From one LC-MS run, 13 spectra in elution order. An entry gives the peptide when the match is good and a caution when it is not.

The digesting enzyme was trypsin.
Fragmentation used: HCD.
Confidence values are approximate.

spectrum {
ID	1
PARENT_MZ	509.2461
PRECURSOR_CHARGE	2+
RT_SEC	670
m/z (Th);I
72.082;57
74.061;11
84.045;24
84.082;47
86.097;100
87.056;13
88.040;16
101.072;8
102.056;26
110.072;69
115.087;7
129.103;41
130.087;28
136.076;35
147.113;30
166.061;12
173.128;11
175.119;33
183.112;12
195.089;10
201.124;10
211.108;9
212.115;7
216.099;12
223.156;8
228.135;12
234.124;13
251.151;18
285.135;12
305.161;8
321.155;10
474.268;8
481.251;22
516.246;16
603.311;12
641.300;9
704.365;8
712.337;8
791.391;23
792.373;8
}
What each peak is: none
Best candidate: unidentified

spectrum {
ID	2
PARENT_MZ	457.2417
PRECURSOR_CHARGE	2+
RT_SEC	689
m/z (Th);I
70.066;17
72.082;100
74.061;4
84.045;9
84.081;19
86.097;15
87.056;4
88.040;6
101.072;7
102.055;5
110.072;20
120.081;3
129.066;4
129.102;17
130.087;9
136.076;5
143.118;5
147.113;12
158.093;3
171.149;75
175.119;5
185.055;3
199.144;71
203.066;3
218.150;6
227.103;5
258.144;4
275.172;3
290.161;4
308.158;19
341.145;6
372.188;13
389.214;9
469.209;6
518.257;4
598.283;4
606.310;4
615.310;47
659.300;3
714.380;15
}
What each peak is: none
Best candidate: unassigned

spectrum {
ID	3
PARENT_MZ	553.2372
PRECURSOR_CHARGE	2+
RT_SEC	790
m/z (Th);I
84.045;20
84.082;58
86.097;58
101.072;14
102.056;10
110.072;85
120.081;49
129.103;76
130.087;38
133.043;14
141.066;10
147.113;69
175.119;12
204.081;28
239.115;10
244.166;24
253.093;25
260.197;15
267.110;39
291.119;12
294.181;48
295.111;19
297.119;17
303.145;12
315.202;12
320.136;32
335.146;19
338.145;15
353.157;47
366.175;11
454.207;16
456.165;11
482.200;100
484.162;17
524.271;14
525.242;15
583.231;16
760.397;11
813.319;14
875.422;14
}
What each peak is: none
Best candidate: no peptide assigned

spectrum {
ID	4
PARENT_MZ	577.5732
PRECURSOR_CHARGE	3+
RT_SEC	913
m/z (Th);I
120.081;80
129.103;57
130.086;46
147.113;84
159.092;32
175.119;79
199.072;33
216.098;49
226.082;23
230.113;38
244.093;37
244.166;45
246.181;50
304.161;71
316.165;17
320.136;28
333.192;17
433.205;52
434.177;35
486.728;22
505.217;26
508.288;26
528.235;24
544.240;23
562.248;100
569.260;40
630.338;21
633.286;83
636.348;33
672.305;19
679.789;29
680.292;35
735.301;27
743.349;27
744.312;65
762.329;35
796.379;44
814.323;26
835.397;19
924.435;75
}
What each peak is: none
Best candidate: unassigned

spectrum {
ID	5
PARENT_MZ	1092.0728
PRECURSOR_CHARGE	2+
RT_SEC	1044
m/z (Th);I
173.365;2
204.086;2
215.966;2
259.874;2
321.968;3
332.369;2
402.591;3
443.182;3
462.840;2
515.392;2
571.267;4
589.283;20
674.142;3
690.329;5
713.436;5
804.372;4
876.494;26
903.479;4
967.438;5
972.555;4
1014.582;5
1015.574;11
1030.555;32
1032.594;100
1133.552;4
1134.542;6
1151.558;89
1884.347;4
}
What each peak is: none
Best candidate: unidentified

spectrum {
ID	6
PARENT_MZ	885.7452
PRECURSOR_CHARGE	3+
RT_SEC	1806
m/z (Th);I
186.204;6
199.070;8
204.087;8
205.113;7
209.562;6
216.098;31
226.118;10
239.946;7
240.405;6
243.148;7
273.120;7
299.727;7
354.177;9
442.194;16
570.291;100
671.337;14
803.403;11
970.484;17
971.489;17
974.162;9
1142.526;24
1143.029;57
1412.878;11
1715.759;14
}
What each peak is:
* 216.098 = int. SQ
* 226.118 = b3-H2O
* 354.177 = b4-H2O
* 570.291 = y5
* 671.337 = y6
* 970.484 = y9
* 971.489 = y9 13C
* 1142.526 = y21++
* 1143.029 = y21++ 13C
* 1715.759 = y15
Best candidate: GVSQPSSPISNHDDYTPTTTPPNDK [tentative]

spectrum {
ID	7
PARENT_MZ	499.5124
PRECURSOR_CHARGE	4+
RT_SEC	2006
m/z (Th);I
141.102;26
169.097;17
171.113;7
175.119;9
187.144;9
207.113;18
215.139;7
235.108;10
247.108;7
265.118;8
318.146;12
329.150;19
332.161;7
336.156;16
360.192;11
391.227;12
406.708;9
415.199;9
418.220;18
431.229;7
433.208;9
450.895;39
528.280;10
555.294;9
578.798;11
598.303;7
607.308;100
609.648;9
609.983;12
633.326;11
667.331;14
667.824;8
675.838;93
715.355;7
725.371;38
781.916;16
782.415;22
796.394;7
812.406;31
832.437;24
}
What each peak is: none
Best candidate: unknown

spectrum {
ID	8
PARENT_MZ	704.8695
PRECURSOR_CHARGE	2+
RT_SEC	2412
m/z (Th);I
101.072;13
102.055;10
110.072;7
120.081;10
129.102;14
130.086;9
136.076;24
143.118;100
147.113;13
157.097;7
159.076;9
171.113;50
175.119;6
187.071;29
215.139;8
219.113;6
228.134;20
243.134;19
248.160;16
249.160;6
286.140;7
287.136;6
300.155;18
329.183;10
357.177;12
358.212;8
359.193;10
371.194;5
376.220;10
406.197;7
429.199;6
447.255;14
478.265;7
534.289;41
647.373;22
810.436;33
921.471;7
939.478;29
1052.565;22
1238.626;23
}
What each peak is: none
Best candidate: no confident match

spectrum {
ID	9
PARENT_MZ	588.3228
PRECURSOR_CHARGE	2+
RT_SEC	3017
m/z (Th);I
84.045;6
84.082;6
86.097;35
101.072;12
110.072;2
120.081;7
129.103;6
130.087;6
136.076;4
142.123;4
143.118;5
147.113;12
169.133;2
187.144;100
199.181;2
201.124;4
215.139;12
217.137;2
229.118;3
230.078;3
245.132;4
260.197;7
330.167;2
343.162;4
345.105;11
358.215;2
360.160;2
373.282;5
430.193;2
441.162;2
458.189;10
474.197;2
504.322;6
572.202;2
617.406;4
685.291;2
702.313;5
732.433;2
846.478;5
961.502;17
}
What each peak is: none
Best candidate: no reliable match

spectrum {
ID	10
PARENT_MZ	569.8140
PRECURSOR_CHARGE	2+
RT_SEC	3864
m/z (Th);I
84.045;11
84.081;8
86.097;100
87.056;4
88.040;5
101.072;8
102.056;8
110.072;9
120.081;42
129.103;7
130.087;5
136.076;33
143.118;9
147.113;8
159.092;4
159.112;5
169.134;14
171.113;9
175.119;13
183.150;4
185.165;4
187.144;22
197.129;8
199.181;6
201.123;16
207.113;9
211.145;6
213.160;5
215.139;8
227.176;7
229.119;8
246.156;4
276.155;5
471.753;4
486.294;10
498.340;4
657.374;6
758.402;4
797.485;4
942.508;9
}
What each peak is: none
Best candidate: none found

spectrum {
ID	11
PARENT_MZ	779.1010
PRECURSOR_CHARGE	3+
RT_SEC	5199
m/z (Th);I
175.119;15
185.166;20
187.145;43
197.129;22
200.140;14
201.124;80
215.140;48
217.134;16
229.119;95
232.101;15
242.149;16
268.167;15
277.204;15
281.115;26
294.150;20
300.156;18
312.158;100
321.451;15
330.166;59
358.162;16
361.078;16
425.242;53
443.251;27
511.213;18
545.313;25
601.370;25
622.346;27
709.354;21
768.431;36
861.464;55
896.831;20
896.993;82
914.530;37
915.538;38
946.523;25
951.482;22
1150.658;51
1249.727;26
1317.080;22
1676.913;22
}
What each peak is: none
Best candidate: no peptide assigned

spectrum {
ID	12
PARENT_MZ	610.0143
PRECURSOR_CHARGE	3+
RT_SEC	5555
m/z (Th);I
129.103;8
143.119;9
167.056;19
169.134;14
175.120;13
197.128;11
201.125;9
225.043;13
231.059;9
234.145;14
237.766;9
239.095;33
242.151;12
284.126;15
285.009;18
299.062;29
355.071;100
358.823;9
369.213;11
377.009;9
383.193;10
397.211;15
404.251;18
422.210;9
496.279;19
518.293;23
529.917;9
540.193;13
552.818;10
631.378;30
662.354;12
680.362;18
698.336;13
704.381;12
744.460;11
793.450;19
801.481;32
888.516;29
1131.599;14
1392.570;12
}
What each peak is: none
Best candidate: no reliable match

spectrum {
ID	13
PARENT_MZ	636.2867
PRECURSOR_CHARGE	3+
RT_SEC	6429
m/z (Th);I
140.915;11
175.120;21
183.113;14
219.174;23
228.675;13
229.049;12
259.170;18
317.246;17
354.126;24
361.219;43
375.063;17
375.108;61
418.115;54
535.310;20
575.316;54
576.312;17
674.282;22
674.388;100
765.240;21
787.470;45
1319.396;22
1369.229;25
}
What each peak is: none
Best candidate: unknown